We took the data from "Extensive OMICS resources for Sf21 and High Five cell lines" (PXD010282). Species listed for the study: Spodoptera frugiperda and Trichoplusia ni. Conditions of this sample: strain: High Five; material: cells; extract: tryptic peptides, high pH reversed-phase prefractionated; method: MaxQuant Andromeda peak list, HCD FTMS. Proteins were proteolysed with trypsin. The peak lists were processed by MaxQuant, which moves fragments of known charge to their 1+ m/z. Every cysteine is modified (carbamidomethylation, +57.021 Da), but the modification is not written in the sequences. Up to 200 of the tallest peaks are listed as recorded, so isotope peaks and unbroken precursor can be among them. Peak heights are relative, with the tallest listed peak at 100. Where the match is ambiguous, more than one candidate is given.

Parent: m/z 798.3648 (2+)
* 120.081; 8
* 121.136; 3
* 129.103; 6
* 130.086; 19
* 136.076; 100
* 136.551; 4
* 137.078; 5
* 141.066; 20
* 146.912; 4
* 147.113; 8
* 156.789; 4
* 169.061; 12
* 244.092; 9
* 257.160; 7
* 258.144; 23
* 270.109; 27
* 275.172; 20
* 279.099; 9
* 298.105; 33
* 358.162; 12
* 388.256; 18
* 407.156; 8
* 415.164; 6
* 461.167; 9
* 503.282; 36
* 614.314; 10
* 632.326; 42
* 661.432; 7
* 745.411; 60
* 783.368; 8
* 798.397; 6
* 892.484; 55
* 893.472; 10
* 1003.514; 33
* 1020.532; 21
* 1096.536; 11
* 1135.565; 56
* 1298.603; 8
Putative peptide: N(-17.03)AEYDQFLEDLQK
How sure: 75%
Alternatives: something else (prob. 25%)
Peak annotations: Imm-Y = 136.076, y6 = 745.411, y9 = 1135.565, y7 = 892.484, y5 = 632.326, y4 = 503.282, b3 = 298.105, y8-17 = 1003.514, a3 = 270.109, y2-17 = 258.144, y8 = 1020.532, a2 = 141.066, y2 = 275.172, y1-17 = 130.086, y3 = 388.256, b2 = 169.061, int(LED) = 358.162, y5-18 = 614.314, int(DQ) = 244.092, int(YD) = 279.099, b4 = 461.167, Imm-F = 120.081, int(YDQ) = 407.156, y1 = 147.113, y2-18 = 257.160, y1-18 = 129.103, Imm-Y+i = 137.078